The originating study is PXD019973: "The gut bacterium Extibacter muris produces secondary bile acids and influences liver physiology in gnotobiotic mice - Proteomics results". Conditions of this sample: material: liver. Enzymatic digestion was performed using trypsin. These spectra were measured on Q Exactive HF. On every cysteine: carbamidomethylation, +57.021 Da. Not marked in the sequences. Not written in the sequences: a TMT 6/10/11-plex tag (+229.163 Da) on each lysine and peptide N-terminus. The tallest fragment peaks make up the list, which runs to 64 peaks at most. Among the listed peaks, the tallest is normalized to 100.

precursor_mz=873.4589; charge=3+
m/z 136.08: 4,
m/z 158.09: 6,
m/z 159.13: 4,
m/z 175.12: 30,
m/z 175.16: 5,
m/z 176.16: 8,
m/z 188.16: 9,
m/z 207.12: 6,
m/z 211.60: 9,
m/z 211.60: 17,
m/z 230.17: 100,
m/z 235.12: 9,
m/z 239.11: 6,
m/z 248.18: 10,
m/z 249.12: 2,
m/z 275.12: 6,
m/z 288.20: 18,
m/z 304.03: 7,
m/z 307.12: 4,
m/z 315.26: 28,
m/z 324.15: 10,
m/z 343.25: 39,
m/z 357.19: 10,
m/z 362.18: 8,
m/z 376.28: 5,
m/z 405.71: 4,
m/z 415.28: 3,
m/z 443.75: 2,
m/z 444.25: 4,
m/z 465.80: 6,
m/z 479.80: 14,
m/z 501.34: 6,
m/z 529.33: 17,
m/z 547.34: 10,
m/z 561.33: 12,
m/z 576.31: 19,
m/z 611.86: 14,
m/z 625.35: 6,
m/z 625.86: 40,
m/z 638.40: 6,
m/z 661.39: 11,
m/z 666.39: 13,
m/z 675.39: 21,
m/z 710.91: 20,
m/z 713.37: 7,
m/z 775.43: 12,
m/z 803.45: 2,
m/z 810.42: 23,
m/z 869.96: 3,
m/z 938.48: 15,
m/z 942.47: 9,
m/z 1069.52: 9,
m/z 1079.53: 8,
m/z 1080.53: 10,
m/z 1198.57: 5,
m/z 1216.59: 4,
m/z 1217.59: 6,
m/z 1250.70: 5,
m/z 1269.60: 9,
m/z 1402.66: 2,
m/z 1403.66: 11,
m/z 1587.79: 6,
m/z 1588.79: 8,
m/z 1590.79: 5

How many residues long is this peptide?
The peptide is 20 residues long.

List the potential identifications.
IKEEYEVAEMGAPHGSASVR
Reliability: high

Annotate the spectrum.
mz,ion
136.08,imm(Y)
158.09,y1-NH3
175.12,y1
207.12,PH-CO internal
230.17,cleaved tag
235.12,PH internal
315.26,a1
343.25,b1
357.19,y7²⁺
405.71,y8²⁺
415.28,b3²⁺
479.80,b4²⁺
561.33,b5²⁺
576.31,y6
625.86,b6²⁺
675.39,b7²⁺
710.91,b8²⁺
713.37,y7
775.43,b9²⁺
810.42,y8
938.48,y10
1069.52,y11
1198.57,y12
1250.70,b6
1269.60,y13

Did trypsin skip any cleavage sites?
Number missed: 1, directly after K2.

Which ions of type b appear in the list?
b1, b3, b4, b5, b6, b7, b8 and b9.